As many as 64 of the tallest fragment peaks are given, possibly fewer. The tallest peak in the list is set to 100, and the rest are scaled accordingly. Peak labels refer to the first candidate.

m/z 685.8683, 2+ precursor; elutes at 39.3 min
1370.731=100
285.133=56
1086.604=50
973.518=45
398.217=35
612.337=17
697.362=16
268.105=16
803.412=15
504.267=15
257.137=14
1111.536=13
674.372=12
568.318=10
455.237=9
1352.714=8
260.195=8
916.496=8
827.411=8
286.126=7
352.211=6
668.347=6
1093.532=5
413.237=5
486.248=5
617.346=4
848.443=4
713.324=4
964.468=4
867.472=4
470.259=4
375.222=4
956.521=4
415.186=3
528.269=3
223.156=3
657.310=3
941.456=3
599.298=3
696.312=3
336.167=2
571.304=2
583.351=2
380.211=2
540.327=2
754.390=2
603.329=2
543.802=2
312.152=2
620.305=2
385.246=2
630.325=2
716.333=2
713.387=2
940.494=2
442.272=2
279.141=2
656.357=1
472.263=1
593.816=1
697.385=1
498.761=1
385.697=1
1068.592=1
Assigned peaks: 260.195 y2 +LK, 375.222 y3 +D, 504.267 y4 +E, 617.346 y5 +I, 674.372 y6 +G, 803.412 y7 +E, 916.496 y8 +L, 973.518 y9 +G, 1086.604 y10 +I, 543.802 y10²⁺, 612.337 y11²⁺ +H, 285.133 b2 +FH, 398.217 b3 +I, 455.237 b4 +G, 568.318 b5 +L, 697.362 b6 +E, 754.390 b7 +G, 867.472 b8 +I, 498.761 b9²⁺ +E, 1111.536 b10 +D, 486.248 y4-H2O, 656.357 y6-H2O, 1068.592 y10-H2O, 603.329 y11-H2O²⁺, 380.211 b3-H2O, 1093.532 b10-H2O, 257.137 a2, 540.327 a5, 1370.731 p, 413.237 internal-IGLE
Likeliest peptide: FHIGLEGIEDLK - 0.99
Modified residues: none | Formula: C63H99N15O19 | Theoretical neutral mass: 1369.7242 Da | Mass error: -1.5 ppm | Explained intensity: 80% | Source protein: Cystathionine beta-lyase (CCNA_01491, A0A0H3C825) | Neutral mass: 1369.722 Da

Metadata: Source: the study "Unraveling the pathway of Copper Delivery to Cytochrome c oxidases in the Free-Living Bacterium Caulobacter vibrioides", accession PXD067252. Species of origin: Caulobacter vibrioides NA1000. Recorded for this sample: strain: NA1000; material: whole cells. Enzyme used for proteolysis: trypsin. Instrument of acquisition: timsTOF Pro.